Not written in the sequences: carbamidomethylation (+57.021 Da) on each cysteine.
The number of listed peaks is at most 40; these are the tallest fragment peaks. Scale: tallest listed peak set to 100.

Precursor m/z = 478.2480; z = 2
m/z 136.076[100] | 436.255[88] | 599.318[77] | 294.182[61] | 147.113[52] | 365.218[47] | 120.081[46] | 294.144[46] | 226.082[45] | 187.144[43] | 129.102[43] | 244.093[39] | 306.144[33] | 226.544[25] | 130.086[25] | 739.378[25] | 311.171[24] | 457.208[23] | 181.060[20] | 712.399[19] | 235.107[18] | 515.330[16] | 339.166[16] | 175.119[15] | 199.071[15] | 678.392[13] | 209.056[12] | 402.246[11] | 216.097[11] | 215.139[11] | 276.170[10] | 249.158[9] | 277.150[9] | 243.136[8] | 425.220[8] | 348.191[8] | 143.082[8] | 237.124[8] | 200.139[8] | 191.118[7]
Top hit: ENIYAAFK (prob. 99%)
Monoisotopic mass: 954.4811 Da; Precursor mass error: +0.4 ppm; Protein's organism: Fervidobacterium changbaicum
Matched peaks: 120.081: immonium F, 129.102: y1-H2O, 130.086: y1-NH3, 136.076: immonium Y, 143.082: internal AA, 147.113: y1, 216.097: a2, 226.082: b2-H2O, 235.107: internal YA, 244.093: b2, 276.170: y2-H2O, 294.182: y2, 306.144: internal YAA, 339.166: b3-H2O, 348.191: y3-NH3, 365.218: y3, 436.255: y4, 599.318: y5, 712.399: y6

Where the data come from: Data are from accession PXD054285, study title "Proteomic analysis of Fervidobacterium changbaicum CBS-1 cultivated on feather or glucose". Origin (species): Fervidobacterium changbaicum. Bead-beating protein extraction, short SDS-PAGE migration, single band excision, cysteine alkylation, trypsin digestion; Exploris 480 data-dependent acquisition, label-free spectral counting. Experimental condition: strain: CBS-1; genome: CP026721. The proteins were cleaved with trypsin. The measurements were made on Orbitrap Exploris 480.